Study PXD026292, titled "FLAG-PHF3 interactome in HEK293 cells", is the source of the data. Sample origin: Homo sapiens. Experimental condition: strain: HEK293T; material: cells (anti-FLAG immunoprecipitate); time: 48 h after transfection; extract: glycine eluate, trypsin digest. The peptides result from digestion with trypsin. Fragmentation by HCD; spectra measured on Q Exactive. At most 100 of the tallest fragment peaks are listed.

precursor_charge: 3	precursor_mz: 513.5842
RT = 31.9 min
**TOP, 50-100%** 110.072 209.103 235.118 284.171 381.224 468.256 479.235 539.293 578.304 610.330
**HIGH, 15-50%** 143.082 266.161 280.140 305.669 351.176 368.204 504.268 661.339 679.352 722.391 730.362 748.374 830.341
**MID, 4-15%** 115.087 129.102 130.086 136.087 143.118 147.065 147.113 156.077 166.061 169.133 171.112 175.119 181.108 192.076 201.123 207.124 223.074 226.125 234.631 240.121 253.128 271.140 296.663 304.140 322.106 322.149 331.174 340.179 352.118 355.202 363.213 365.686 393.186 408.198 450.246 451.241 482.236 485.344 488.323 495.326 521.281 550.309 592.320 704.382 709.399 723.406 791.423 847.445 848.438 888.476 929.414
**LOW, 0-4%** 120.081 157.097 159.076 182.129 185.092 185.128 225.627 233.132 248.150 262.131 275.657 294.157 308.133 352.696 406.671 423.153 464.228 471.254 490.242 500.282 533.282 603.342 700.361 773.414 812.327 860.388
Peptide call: AHAAQVTC(+47.98)VAASPHK
Confidence: high, 90%
Modifications: trioxidation on C8 | Chemical formula: C63H103N21O22S | Calculated mass: 1537.7307 Da | Precursor error: +0.0 ppm | Explained intensity: 78% | Cleavages seen: 13 of 14 | Protein: Methylosome protein WDR77 (WDR77, Q9BQA1) | Position in protein: 165-179 | Protein's organism: Homo sapiens | Neutral mass: 1537.731 Da
What each peak is:
  610.33 y6
  381.22 y3
  479.24 b5
  235.12 internal PH
  468.26 y4
  284.17 y2
  539.29 y5
  110.07 H immonium
  209.10 b2
  578.30 b6
  280.14 b3
  305.67 y6^2
  351.18 b4
  266.16 y2-18
  661.34 b7-18
  679.35 b7
  830.34 b8
  143.08 internal AA
  521.28 y5-18
  129.10 y1-18
  450.25 y4-18
  115.09 internal AA-28
  181.11 a2
  709.40 y7
  331.17 b7-18^2
  147.11 y1
  322.15 internal SPH
  234.63 y4^2
  592.32 y6-18
  363.21 y3-18
  340.18 b7^2
  207.12 internal PH-28
  352.12 internal VTC(+47.98)
  451.24 a5
  304.14 internal SPH-18
  130.09 y1-17
  240.12 b5^2
  550.31 a6
  929.41 b9
  355.20 y7^2
  296.66 y6-18^2
  393.19 internal ASPH
  271.14 internal AAQ
  322.11 internal C(+47.98)VA
  201.12 internal VT
  171.11 internal VA
  143.12 internal VA-28
  408.20 internal HAAQ
  860.39 y8
  225.63 y4-18^2
  262.13 b3-18
  812.33 b8-18
  406.67 b8-18^2
  185.09 internal SP
  423.15 internal TC(+47.98)VA
  159.08 internal AS
  157.10 internal SP-28